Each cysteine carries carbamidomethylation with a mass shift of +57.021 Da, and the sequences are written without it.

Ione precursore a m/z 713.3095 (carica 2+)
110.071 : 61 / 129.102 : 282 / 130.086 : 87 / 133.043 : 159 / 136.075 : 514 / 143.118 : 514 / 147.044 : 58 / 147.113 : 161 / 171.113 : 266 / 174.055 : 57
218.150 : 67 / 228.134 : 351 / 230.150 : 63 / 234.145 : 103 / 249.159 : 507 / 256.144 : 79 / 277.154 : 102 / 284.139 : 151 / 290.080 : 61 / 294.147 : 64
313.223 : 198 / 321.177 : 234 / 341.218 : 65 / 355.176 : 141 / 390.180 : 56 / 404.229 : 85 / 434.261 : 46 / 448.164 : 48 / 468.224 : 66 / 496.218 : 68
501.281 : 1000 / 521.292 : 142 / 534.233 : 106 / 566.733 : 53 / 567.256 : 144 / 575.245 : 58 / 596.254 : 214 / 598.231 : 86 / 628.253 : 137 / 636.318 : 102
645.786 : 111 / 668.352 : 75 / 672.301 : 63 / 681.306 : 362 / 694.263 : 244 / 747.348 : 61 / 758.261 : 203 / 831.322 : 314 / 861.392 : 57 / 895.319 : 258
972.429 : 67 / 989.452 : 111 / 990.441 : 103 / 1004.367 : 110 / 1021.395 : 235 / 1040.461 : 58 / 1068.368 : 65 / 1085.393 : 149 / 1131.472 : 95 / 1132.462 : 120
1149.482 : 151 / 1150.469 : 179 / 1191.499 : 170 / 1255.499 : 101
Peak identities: 147.11 [y1] | 294.15 [y2] | 598.23 [y5] | 758.26 [y6] | 895.32 [y7] | 448.16 [y7++] | 1085.39 [y8] | 1255.50 [y10] | 628.25 [y10++] | 171.11 [b2] | 228.13 [b3] | 341.22 [b4] | 668.35 [b6] | 972.43 [b9] | 1132.46 [b10] | 566.73 [b10++] | 129.10 [y1-H2O] | 130.09 [y1-NH3] | 230.15 [y2-CH4SO] | 390.18 [y3-CH4SO] | 534.23 [y5-CH4SO] | 694.26 [y6-CH4SO] | 831.32 [y7-CH4SO] | 1021.40 [y8-CH4SO] | 1068.37 [y8-NH3] | 1191.50 [y10-CH4SO] | 596.25 [y10-CH4SO++] | 143.12 [a2] | 313.22 [a4] | 681.31 [precursor-CH4SO++] | 110.07 [imm H] | 133.04 [imm C(cam)]
Proposed peptides:
1. AVGIW(+3.99)HCGSCM(+15.99)K: 90%
Mods: oxidation to kynurenine on W5 and oxidation on M11; Theoretical neutral mass: 1424.5999 Da; Share of listed intensity explained: 52%; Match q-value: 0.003; Stretches of unproven order: A1-V2, G8-S9

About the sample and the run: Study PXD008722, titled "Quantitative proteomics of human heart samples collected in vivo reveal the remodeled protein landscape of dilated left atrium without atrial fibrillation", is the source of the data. Sampled organism(s): Homo sapiens. Sample conditions: material: right atrium biopsy; clinical group: mitral valve regurgitation; fraction: 4. Proteins were digested with trypsin. MS instrument: Q Exactive | fragmentation: HCD.